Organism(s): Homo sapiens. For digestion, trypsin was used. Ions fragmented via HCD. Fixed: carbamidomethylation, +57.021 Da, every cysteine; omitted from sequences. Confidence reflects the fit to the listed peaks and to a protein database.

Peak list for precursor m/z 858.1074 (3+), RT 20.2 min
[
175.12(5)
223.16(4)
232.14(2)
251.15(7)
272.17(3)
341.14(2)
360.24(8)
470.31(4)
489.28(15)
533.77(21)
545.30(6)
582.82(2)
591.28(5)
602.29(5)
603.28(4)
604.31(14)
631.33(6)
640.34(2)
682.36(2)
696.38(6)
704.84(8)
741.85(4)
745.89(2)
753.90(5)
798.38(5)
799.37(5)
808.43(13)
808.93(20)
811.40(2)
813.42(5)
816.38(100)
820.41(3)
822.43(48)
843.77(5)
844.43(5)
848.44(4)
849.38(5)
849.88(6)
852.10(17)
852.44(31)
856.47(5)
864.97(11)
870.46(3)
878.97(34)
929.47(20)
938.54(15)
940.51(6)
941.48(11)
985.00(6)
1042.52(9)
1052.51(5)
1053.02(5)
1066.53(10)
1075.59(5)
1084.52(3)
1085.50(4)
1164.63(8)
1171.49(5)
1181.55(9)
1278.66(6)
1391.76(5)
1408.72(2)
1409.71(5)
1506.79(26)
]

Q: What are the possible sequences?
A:
1) (ac)-VTLRPKSNPENLDHLPDDEKGR, firm, 99%

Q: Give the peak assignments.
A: {"175.12": "y1", "223.16": "internal-HL-28", "232.14": "y2", "251.15": "internal-HL", "341.14": "internal-NPE", "360.24": "y3", "489.28": "y4", "533.77": "y9^2", "582.82": "b10^2", "591.28": "y10^2", "604.31": "y5", "631.33": "b11-17^2", "696.38": "b12^2", "704.84": "y12^2", "753.90": "b13^2", "798.38": "y7-18", "813.42": "b14-18^2", "816.38": "y7", "822.43": "b14^2", "852.10": "p-18^3", "852.44": "p-17^3", "870.46": "b15-17^2", "878.97": "b15^2", "929.47": "y8", "938.54": "b8", "985.00": "b17^2", "1042.52": "b18^2", "1066.53": "y9", "1164.63": "b10", "1181.55": "y10", "1391.76": "b12", "1506.79": "b13"}

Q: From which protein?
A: Ubiquitin carboxyl-terminal hydrolase 2 (USP2, O75604), residues 376 to 397.

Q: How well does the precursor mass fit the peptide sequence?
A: Against the calculated m/z of 858.1087, the error is -1.5 ppm.

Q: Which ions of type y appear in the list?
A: y1, y2, y3, y4, y5, y7, y8, y9, y10 and y12.

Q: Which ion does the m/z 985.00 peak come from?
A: mz=985.00; ion=b17^2; description=the first 17 residues (VTLRPKSNPENLDHLPD), charge 2+